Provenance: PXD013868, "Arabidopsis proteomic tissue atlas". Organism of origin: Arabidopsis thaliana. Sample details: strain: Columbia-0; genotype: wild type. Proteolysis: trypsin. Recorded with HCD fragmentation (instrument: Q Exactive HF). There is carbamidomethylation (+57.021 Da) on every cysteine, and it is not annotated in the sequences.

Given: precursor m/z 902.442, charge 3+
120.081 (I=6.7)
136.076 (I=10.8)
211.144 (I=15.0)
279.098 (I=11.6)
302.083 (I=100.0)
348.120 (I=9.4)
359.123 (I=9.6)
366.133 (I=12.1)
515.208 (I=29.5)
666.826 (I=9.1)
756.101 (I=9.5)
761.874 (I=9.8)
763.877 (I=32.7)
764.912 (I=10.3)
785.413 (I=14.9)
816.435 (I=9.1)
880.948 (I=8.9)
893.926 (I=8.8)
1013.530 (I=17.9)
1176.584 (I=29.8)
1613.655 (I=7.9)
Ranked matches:
* YDSIMQSLQLPPHFATEISEEAAK (prob. 0.60)
Neutral mass: 2704.304 Da
Ion assignments: F immonium (120.081), Y immonium (136.076), b2 (279.098), b3-H2O (348.120), b3 (366.133), y12 2+ (666.826), y14 2+ (763.877)